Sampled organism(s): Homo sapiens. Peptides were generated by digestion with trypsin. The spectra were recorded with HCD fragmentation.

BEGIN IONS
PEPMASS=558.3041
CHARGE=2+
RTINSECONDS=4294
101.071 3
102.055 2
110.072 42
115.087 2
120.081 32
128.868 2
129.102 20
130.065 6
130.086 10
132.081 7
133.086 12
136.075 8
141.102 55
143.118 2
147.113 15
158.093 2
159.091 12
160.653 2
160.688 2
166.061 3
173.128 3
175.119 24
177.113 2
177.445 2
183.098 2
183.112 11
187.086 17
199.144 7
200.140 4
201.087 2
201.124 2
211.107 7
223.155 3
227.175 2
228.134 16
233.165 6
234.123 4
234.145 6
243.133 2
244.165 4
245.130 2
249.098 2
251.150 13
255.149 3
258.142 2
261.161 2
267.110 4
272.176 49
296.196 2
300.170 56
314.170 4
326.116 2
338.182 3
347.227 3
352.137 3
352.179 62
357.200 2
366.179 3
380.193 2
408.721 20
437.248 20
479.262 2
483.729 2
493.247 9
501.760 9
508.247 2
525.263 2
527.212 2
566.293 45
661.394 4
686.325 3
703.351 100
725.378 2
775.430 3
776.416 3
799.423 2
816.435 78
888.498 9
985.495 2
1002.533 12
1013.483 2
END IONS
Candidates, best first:
  LWIHEVYR - secure, 99%
Modifications: none
Precursor mass error: +1.1 ppm
Cleavages seen: 7 of 7
Source protein: Dynein axonemal heavy chain 3 (DNAH3, Q8TD57)
Species: Homo sapiens
Observed mass: 1114.594 Da
Order taken from the database: none
Peak labels: 102.06 Imm-E, 110.07 Imm-H, 136.08 Imm-Y, 158.09 y1-NH3, 159.09 Imm-W, 175.12 y1, 223.16 internal IH-CO, 249.10 internal HE-H2O, 251.15 internal IH, 267.11 internal HE, 272.18 a2, 300.17 b2, 338.18 y2, 352.18 y5^2+, 366.18 internal HEV, 380.19 internal IHE, 408.72 y6^2+, 437.25 y3, 479.26 internal IHEV, 493.25 y7-NH3^2+, 501.76 y7^2+, 566.29 y4, 686.33 y5-NH3, 703.35 y5, 816.44 y6, 985.50 y7-NH3